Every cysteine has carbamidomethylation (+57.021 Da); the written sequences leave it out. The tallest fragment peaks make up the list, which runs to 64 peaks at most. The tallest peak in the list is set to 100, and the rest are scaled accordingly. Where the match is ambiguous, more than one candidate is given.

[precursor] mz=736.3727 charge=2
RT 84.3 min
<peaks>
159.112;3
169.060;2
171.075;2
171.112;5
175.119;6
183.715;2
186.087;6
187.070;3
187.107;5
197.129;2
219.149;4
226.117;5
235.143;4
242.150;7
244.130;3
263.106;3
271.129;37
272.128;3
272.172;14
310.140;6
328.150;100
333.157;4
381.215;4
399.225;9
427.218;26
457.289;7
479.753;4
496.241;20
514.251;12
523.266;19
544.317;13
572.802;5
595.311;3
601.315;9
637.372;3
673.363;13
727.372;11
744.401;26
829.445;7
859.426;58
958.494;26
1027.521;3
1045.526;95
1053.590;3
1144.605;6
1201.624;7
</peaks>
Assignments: 175.12 y1 +R, 272.17 y2 +P, 457.29 y4 +GK, 544.32 y5 +S, 673.36 y6 +E, 744.40 y7 +A, 859.43 y8 +D, 958.49 y9 +V, 479.75 y9^2+, 1045.53 y10 +S, 523.27 y10^2+, 1144.61 y11 +V, 572.80 y11^2+, 1201.62 y12 +G, 601.32 y12^2+, 271.13 b2 +[+27.9949]-IE, 328.15 b3 +G, 427.22 b4 +V, 514.25 b5 +S, 1027.52 y10-H2O, 310.14 b3-H2O, 496.24 b5-H2O, 595.31 b6-H2O, 399.23 a4, 727.37 parent-H2O^2+, 159.11 int. VS-CO, 169.06 int. EG-H2O, 187.07 int. EG, 187.11 int. VS, 226.12 int. GVS-H2O, 244.13 int. GVS
Shortlist: {"[+27.9949]-IEGVSVDAESGKPR": 0.90}
Modified residues: formylation on the N-terminus
Molecular formula: C61H102N18O24
Theoretical neutral mass: 1470.7314 Da
Mass error: -0.4 ppm
Intensity explained: 90%
Source protein: Pyruvate carboxylase c-terminal domain (pycA, O67484)
Neutral mass: 1470.731 Da
Residues whose order the peaks leave open: I1-E2, G11-K12

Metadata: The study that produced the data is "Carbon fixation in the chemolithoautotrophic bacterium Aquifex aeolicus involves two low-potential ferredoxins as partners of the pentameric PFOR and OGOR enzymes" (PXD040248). Sampled organism(s): Aquifex aeolicus. Experimental condition: strain: VF5; material: cells; medium: SME mineral medium with thiosulfate under H2/CO2; time: late exponential phase; extract: total protein extract (5% SDS), S-Trap digestion. Peptides were produced with trypsin as the protease. Fragmentation by HCD; spectra measured on Q Exactive.